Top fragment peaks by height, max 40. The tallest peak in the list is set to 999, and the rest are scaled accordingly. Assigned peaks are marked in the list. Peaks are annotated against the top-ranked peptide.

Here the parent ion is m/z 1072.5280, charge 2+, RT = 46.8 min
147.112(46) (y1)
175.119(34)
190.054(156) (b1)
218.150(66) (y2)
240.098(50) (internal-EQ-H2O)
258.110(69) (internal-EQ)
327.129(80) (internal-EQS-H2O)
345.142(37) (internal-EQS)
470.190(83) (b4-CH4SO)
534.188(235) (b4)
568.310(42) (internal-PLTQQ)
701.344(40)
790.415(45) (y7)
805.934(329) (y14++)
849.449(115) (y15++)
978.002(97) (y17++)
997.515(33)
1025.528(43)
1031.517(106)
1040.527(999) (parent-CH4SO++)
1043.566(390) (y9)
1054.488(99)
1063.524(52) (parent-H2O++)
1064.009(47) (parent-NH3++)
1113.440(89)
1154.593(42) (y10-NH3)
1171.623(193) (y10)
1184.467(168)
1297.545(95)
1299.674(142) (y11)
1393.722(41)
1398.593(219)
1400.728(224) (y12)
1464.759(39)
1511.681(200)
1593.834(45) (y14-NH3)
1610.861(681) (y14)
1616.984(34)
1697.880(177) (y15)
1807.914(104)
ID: [+42.0106]-M[+15.9949]EQSPLTQQPRPEAFQAK
How sure: 0.99
Competing matches: none
Theoretical neutral mass: 2143.0368 Da | Precursor mass error: +2.2 ppm | Intensity explained: 77% | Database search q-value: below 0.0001 | Protein's organism: Sordaria macrospora

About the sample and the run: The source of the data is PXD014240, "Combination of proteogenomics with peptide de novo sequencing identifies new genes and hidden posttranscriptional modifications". Source organism: Sordaria macrospora. Experimental condition: strain: R19027 (wild type); genotype: wild type; genome: PRJNA391581; material: mycelium; time: 7 days; medium: BMM liquid medium; method: trypsin digestion, pH 8. For digestion, trypsin was used.